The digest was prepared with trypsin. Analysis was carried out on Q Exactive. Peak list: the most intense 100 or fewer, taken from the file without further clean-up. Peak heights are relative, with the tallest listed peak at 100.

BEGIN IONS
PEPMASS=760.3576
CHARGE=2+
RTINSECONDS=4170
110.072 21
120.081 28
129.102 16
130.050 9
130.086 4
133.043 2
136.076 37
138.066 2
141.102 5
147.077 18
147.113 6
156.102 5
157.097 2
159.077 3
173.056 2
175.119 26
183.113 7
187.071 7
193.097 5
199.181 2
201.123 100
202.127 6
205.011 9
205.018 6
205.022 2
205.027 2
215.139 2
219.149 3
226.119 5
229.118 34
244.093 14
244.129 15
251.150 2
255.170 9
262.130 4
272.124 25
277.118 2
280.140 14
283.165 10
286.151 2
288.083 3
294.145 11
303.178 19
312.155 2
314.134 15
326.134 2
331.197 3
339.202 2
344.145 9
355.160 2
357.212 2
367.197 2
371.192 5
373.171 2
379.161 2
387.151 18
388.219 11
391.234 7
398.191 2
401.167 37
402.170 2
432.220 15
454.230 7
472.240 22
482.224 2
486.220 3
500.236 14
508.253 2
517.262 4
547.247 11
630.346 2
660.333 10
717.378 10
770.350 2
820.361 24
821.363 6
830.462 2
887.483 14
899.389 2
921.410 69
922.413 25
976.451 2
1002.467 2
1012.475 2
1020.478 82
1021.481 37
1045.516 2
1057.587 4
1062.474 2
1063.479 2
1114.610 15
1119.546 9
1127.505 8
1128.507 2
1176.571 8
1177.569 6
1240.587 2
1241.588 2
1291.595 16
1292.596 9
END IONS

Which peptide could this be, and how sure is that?
* DIDGVVTC(+57.02)LDEQR | very high, 99%

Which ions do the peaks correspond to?
175.119 y(1) | 303.178 y(2) | 432.220 y(3) | 547.247 y(4) | 660.333 y(5) | 820.361 y(6) | 921.410 y(7) | 1020.478 y(8) | 1119.546 y(9) | 1176.571 y(10) | 1291.595 y(11) | 229.118 b(2) | 344.145 b(3) | 401.167 b(4) | 500.236 b(5) | 286.151 y(2)-NH3 | 1002.467 y(8)-H2O | 326.134 b(3)-H2O | 482.224 b(5)-H2O | 201.123 a(2) | 373.171 a(4) | 472.240 a(5) | 129.102 internal-GV-CO | 157.097 internal-GV | 173.056 internal-DG | 272.124 internal-DGV | 357.212 internal-GVVT | 371.192 internal-DGVV | 486.220 internal-LDEQ | 133.043 imm C(cam) | 202.127 a(2) isotope | 402.170 b(4) isotope | 821.363 y(6) isotope | 922.413 y(7) isotope | 1021.481 y(8) isotope | 1177.569 y(10) isotope | 1292.596 y(11) isotope
Further peaks fit a co-eluting peptide: DAGYGGLGLSIEGPSK [z=2] - 147.113 y(1) | 187.071 b(2) | 244.093 b(3) | 331.197 y(3) | 388.219 y(4) | 517.262 y(5) | 630.346 y(6) | 717.378 y(7) | 830.462 y(8) | 887.483 y(9) | 1057.587 y(11) | 1114.610 y(12)